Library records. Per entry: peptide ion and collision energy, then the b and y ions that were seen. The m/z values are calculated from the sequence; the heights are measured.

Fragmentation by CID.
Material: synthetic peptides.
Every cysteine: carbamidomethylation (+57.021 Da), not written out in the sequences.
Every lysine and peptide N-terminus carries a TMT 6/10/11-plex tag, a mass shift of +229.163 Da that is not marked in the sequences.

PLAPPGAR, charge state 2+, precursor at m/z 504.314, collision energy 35
175.119,27.00% (y1);
200.619,1.00% (y4 2+);
246.156,3.00% (y2);
249.145,2.00% (y5 2+);
303.178,2.00% (y3);
327.223,2.00% (b1);
341.206,7.00% (y7 2+);
400.230,5.00% (y4);
440.307,100.00% (b2);
497.283,70.02% (y5);
511.344,89.99% (b3);
568.320,39.99% (y6);
608.397,12.00% (b4);
681.404,18.01% (y7);
705.450,3.00% (b5);
762.471,15.00% (b6);
833.508,41.99% (b7)

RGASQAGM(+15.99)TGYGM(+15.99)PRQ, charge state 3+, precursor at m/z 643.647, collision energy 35
365.214,1.79% (b5 2+);
400.230,5.36% (y3);
429.243,5.36% (b7 2+);
502.761,5.36% (b8 2+);
553.285,3.57% (b9 2+);
601.362,100.00% (b4);
604.287,5.36% (y5);
663.327,1.79% (b11 2+);
691.838,1.79% (b12 2+);
765.356,7.14% (b13 2+);
767.350,3.57% (y6);
824.372,5.36% (y7);
857.479,1.79% (b7);
925.420,3.57% (y8)

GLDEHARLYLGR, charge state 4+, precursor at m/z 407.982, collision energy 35
175.119,3.45% (y1);
232.140,6.90% (y2);
287.192,1.72% (b1);
329.195,36.21% (y8 3+);
336.852,3.45% (b7 3+);
345.224,15.52% (y3);
372.209,100.00% (y9 3+);
374.547,3.45% (b8 3+);
389.240,12.07% (y6 2+);
391.206,12.07% (b5 2+);
400.276,8.62% (b2);
424.759,39.65% (y7 2+);
428.901,3.45% (b9 3+);
448.246,3.45% (y11 3+);
466.596,3.45% (b10 3+);
485.603,3.45% (b11 3+);
493.288,24.13% (y8 2+);
504.775,1.72% (b7 2+);
508.288,6.90% (y4);
515.303,93.12% (b3);
557.809,5.17% (y9 2+);
615.323,1.72% (y10 2+);
621.372,1.72% (y5);
644.345,12.07% (b4)

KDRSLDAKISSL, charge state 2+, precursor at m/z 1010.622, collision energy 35
538.332,1.00% (y8 2+);
587.428,9.00% (b1);
622.872,5.00% (b7 2+);
659.898,6.00% (y10 2+);
702.455,27.00% (b2);
717.412,2.00% (y11 2+);
776.508,6.00% (y5);
801.501,22.00% (b8 2+);
847.545,87.99% (y6);
858.043,22.00% (b9 2+);
858.556,11.00% (b3);
901.559,6.00% (b10 2+);
945.075,25.00% (b11 2+);
945.588,13.00% (b4);
962.572,24.00% (y7);
1058.672,2.00% (b5);
1075.656,4.00% (y8);
1162.688,6.00% (y9);
1173.699,100.00% (b6);
1244.736,2.00% (b7);
1318.789,27.00% (y10);
1433.816,2.00% (y11)

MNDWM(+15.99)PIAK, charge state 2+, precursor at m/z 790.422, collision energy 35
376.276,20.00% (y1);
447.313,20.00% (y2);
590.281,100.00% (b3);
657.450,39.99% (y4);
776.360,10.00% (b4);
923.395,20.00% (b5);
990.564,39.99% (y6)

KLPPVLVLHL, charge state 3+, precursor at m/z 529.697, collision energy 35
269.161,18.99% (y2);
294.218,5.00% (b1 2+);
347.237,1.00% (y6 2+);
350.760,13.00% (b2 2+);
382.245,4.00% (y3);
399.286,3.00% (b3 2+);
444.289,2.00% (y8 2+);
481.313,2.00% (y4);
497.347,13.00% (b5 2+);
553.889,50.00% (b6 2+);
587.428,1.00% (b1);
603.423,100.00% (b7 2+);
659.965,75.00% (b8 2+);
700.512,4.00% (b2);
728.494,2.00% (b9 2+);
790.519,1.00% (y7);
887.571,4.00% (y8)